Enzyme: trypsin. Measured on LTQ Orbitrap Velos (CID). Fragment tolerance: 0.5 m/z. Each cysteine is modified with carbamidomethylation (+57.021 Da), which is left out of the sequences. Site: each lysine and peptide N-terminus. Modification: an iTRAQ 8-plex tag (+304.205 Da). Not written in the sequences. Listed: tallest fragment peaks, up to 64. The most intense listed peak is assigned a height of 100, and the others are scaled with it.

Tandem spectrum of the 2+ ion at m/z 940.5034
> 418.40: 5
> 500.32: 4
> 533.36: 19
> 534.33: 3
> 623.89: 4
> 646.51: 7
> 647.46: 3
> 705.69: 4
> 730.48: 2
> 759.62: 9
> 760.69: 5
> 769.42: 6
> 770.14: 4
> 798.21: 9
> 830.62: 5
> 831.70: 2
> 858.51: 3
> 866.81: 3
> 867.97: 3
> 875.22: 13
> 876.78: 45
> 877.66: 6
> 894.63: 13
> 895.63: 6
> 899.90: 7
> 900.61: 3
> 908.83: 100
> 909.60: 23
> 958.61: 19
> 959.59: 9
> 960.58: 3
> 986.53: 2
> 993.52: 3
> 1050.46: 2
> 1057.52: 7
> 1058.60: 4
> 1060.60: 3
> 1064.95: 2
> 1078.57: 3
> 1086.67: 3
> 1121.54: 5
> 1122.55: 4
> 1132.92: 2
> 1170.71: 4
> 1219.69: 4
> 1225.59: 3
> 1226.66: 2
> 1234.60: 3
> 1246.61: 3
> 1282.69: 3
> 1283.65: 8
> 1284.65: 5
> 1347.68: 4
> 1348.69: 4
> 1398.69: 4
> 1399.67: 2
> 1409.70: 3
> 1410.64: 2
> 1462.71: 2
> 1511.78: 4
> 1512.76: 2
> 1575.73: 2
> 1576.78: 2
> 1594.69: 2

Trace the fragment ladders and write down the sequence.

The 2+ precursor at m/z 940.5034 corresponds to a neutral mass of 1878.992 Da.

Beginning at water plus a proton (19.018), read the y ions from the C-terminus:
y? 500.32: +481.30 = an unread stretch
y? 1050.46: +550.14 = an unread stretch
y? 1121.54: +71.08 = A
y? 1234.60: +113.06 = L/I
y? 1347.68: +113.08 = L/I
y? 1462.71: +115.03 = D
Intact peptide (MH+) less the final y ion: 417.29 = L/I with the terminal +304.21

b series from the N-terminal end, starting value H+ (1.007):
b1 418.40: +417.39 = L/I with the terminal +304.21
b2 533.36: +114.96 = D
b3 646.51: +113.15 = L/I
b4 759.62: +113.11 = L/I
b5 830.62: +71.00 = A
b6 958.61: +127.99 = Q
b7 1086.67: +128.06 = Q

Between the cleavages of b 1086.67 and y 500.32, by the precursor mass: 294.02 = a gap, perhaps F + F, or F + M(+15.99), or M + Y, or M(+15.99) + M(+15.99)

Putting the steps together: LDLLAQQ<gap 294.02><gap 481.30>. This is not a full sequence. L stands for leucine or isoleucine, which have the same mass.

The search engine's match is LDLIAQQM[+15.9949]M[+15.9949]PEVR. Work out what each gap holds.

Gap 294.02 -> M[+15.9949]M[+15.9949] (294.071)
Gap 481.30 -> PEVR (481.265)
Whole peptide: calculated 1878.985 Da, measured 1878.992.

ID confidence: 0.90
Assignments: y4 (500.32), y8 (1050.46), y9 (1121.54), y10 (1234.60), y11 (1347.68), y12 (1462.71), b1 (418.40), b2 (533.36), b3 (646.51), b4 (759.62), b5 (830.62), b6 (958.61), b7 (1086.67), b2 M+1 (534.33), b4 M+1 (760.69), b5 M+1 (831.70), b6 M+1 (959.59), y9 M+1 (1122.55), y11 M+1 (1348.69)